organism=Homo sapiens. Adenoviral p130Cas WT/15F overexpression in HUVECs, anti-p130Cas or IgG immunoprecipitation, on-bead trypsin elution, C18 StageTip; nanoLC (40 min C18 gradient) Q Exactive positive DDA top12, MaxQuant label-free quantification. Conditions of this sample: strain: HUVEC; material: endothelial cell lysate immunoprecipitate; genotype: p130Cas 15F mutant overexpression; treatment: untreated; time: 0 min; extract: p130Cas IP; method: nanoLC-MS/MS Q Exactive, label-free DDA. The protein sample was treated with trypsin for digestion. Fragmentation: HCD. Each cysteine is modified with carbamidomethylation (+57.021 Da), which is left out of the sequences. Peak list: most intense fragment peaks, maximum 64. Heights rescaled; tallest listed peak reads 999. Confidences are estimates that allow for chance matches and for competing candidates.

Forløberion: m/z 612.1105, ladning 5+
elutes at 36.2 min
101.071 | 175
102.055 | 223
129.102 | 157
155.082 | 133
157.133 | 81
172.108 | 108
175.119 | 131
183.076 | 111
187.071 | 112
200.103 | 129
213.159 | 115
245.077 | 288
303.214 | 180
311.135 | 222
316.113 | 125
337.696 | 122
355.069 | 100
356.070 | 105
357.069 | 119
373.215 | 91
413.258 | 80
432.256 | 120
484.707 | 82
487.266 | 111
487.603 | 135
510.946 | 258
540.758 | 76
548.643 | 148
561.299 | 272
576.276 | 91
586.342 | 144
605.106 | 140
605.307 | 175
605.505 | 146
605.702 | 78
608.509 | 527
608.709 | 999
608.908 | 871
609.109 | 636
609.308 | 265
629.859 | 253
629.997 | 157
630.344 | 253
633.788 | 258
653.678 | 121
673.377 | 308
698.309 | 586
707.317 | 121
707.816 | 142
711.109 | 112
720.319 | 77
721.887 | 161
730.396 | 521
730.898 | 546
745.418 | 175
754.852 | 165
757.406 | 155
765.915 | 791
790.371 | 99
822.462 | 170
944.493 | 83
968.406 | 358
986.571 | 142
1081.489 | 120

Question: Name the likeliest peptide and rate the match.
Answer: QAQQERDELADEIANSSGKGALALEEKR [confident]

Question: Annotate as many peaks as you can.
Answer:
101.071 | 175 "a1"
102.055 | 223 "Imm-E"
129.102 | 157 "none"
155.082 | 133 "none"
157.133 | 81 "none"
172.108 | 108 "a2"
175.119 | 131 "y1"
183.076 | 111 "b2-17"
187.071 | 112 "int. AD"
200.103 | 129 "b2"
213.159 | 115 "none"
245.077 | 288 "int. DE"
303.214 | 180 "y2"
311.135 | 222 "b3-17"
316.113 | 125 "int. ADE"
337.696 | 122 "y5(2+)"
355.069 | 100 "none"
356.070 | 105 "none"
357.069 | 119 "none"
373.215 | 91 "y6(2+)"
413.258 | 80 "none"
432.256 | 120 "y3"
484.707 | 82 "b8-17(2+)"
487.266 | 111 "y14(3+)"
487.603 | 135 "y14(3+) iso1"
510.946 | 258 "y15(3+)"
540.758 | 76 "b9-18(2+)"
548.643 | 148 "y16(3+)"
561.299 | 272 "y4"
576.276 | 91 "b10-18(2+)"
586.342 | 144 "y11(2+)"
605.106 | 140 "none"
605.307 | 175 "none"
605.505 | 146 "none"
605.702 | 78 "none"
608.509 | 527 "precursor-18(5+)"
608.709 | 999 "precursor-17(5+)"
608.908 | 871 "precursor-17(5+) iso1"
609.109 | 636 "precursor-17(5+) iso2"
609.308 | 265 "precursor-17(5+) iso3"
629.859 | 253 "y12(2+)"
629.997 | 157 "y18(3+)"
630.344 | 253 "none"
633.788 | 258 "b11-18(2+)"
653.678 | 121 "y19(3+)"
673.377 | 308 "y13(2+)"
698.309 | 586 "b12-18(2+)"
707.317 | 121 "b12(2+)"
707.816 | 142 "b12(2+) iso1"
711.109 | 112 "none"
720.319 | 77 "none"
721.887 | 161 "y14-17(2+)"
730.396 | 521 "y14(2+)"
730.898 | 546 "y14(2+) iso1"
745.418 | 175 "y6"
754.852 | 165 "b13-18(2+)"
757.406 | 155 "y15-17(2+)"
765.915 | 791 "y15(2+)"
790.371 | 99 "b14-18(2+)"
822.462 | 170 "y16(2+)"
944.493 | 83 "y18(2+)"
968.406 | 358 "b8-17"
986.571 | 142 "y9"
1081.489 | 120 "b9-17"

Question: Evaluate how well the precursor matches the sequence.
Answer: -0.3 ppm, based on a calculated m/z of 612.1107.